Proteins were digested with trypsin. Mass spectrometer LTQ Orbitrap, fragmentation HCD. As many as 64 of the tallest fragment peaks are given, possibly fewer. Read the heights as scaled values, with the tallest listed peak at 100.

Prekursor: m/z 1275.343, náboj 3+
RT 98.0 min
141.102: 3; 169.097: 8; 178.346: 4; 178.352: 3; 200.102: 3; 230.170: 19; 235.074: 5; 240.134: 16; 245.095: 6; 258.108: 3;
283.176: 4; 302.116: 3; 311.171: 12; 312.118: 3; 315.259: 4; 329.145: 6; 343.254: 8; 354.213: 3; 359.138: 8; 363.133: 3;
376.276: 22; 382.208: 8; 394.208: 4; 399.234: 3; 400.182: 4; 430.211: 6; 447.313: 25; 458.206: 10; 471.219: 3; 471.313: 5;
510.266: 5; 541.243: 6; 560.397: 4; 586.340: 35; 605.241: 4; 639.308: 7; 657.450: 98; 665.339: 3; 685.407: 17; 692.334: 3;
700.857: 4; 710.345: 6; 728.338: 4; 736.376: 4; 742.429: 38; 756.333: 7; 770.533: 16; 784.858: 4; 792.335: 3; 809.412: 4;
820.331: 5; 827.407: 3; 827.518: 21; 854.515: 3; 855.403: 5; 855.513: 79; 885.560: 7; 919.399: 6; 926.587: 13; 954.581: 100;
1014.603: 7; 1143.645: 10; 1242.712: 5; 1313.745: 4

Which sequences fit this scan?
[TMT6plex]-IQDVGLVPM[Oxidation]GGVM[Oxidation]SGAVPAAAAQEAVEEDIPIAK[TMT6plex], high, 99%

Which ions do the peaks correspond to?
954.581: b7; 657.450: y4; 855.513: b6; 742.429: b5; 586.340: b3; 447.313: y2; 376.276: y1; 827.518: a6; 230.170: tag ion; 685.407: b4; 770.533: y5; 240.134: int PAA; 926.587: a7; 311.171: int PAAA; 1143.645: y8; 458.206: int PM[Oxidation]GGV; 343.254: b1; 169.097: int PA; 382.208: int PAAAA; 359.138: int PM[Oxidation]GG; 1014.603: y7; 885.560: y6; 245.095: int PM[Oxidation]; 329.145: int AQE; 471.313: b2; 510.266: int PAAAAQ; 1242.712: y9; 235.074: int M[Oxidation]S; 605.241: int PM[Oxidation]GGVM[Oxidation]; 1313.745: y10; 400.182: int QDVG; 315.259: a1; 560.397: y3; 200.102: int AQ; 258.108: int QE; 363.133: int M[Oxidation]SGA; 302.116: int PM[Oxidation]G; 141.102: int PA-CO

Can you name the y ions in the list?
y1, y2, y3, y4, y5, y6, y7, y8, y9 and y10.

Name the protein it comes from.
Large ribosomal subunit protein bL12m (MRPL12, P52815, Homo sapiens), residues 92 to 125.